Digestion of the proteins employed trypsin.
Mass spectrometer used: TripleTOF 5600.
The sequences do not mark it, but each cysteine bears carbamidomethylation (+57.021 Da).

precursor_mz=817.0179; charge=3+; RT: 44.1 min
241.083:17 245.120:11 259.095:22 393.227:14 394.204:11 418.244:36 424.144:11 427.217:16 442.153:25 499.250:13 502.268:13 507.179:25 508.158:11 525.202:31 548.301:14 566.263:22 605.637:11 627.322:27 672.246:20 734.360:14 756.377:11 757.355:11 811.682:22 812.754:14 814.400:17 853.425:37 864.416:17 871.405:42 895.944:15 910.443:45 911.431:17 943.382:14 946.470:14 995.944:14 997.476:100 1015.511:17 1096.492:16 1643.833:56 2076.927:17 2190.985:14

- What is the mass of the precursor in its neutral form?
  Taking the proton mass 1.00728 off the m/z and then multiplying by 3 gives 2448.032 Da.

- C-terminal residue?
  Arginine (R).

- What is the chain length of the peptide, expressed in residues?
  21 residues in total.

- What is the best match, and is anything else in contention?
  EENSTM(ox)PRPQS(ph)VSGPESFAFR, 98%

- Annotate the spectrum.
    241.083 b2-H2O
  259.095 b2
  393.227 y3
  427.217 y7++
  442.153 b4-H2O
  499.250 y9++
  627.322 y5
  756.377 y6
  853.425 y7
  871.405 y15++
  895.944 y16-H3PO4++
  910.443 y8
  943.382 b8-H2O
  946.470 y17-H3PO4++
  997.476 y9
  1643.833 y15-H3PO4
  2076.927 y18
  2190.985 y19

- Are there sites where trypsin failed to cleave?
  None were missed.

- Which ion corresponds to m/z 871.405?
  Ion y15++ is the peak at m/z 871.405: the last 15 residues (PRPQSVSGPESFAFR), charge 2+.

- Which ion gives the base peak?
  m/z 997.476, ion y9, the last 9 residues (SGPESFAFR), charge 1+.

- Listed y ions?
  y3, y5, y6, y7, y8, y9, y15, y18 and y19.